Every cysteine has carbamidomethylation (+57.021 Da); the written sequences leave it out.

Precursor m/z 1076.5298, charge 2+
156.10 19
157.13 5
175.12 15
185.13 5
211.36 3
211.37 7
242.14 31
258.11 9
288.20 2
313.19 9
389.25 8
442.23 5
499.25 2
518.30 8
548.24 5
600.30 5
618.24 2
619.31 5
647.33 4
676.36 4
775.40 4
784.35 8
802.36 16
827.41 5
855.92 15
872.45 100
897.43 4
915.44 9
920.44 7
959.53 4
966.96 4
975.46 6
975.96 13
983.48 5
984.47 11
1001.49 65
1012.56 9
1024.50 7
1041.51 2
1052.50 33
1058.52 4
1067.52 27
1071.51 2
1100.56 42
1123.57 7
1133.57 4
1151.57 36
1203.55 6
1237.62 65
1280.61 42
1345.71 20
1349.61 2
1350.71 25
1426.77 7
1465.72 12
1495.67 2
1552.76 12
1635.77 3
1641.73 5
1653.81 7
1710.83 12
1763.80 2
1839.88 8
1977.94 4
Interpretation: ALQEGTSDIHVEPQEETLR
Confidence: confident
Also possible: -
Chemical formula: C90H146N26O35
Error: +0.3 ppm
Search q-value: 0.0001
Protein: General secretion pathway protein E (gspE, Q55155)
Organism: Synechocystis sp.
Precursor neutral mass: 2151.045 Da
Residues whose order the peaks leave open: A1-L2
Assignments: a2 (157.13), y1 (175.12), b2 (185.13), internal QE (258.11), y2 (288.20), b3 (313.19), y3 (389.25), b4 (442.23), b5 (499.25), y4 (518.30), b6 (600.30), y10++ (619.31), y5 (647.33), y6 (775.40), b8-H2O (784.35), b8 (802.36), y14++ (827.41), y15++ (855.92), y7 (872.45), b9-H2O (897.43), b9 (915.44), y16++ (920.44), y17-H2O++ (975.46), y17-NH3++ (975.96), y8-H2O (983.48), y17++ (984.47), y8 (1001.49), a10 (1024.50), b10 (1052.50), prec-H2O++ (1067.52), y9 (1100.56), a11 (1123.57), b11-H2O (1133.57), b11 (1151.57), y10 (1237.62), b12 (1280.61), y11 (1350.71), y12 (1465.72), y13 (1552.76), y14 (1653.81), y15 (1710.83), b16 (1763.80), y16 (1839.88), b18 (1977.94)

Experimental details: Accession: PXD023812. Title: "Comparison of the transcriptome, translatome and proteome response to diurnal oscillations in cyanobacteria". The biological material was derived from Synechocystis sp. PCC 6803 substr. GT-I. Protease for the digest: trypsin. Instrument: Q Exactive HF; fragmentation: HCD.